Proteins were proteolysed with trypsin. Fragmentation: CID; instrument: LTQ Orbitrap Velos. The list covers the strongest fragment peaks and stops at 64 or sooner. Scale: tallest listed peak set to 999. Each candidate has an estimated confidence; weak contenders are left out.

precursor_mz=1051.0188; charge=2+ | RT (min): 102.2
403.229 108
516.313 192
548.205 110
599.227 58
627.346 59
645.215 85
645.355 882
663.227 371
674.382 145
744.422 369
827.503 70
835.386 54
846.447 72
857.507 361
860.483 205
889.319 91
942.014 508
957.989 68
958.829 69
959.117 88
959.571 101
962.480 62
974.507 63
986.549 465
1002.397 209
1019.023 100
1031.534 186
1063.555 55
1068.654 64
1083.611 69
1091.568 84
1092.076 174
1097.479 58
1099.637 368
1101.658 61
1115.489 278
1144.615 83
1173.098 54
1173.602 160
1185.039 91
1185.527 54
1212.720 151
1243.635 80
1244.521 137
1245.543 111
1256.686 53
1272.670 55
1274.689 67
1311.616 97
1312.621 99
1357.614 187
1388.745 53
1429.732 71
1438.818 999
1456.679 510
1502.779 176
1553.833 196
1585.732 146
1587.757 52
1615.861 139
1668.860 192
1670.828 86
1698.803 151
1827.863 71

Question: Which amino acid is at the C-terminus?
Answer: R, arginine.

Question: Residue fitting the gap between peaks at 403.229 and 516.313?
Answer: The interval measures 113.084 and matches leucine or isoleucine (L/I), residue mass 113.084.

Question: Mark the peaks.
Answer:
ion	m/z
y3	403.229
y4	516.313
y5	645.355
y6	744.422
y7	857.507
y8	986.549
y9	1099.637
y10	1212.720
y12	1438.818
y13	1553.833
y14	1668.860
y16(2+)	957.989
b5	548.205
b6	663.227
b8	889.319
b9	1002.397
b10	1115.489
b11	1244.521
b12	1357.614
b13	1456.679
b14	1585.732
b15	1698.803
b16	1827.863
y5-18	627.346
b6-64	599.227
b6-18	645.215
b10-18	1097.479
p-64(2+)	1019.023

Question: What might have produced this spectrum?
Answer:
- ADM(ox)VDDPELLELVELEVR | 0.99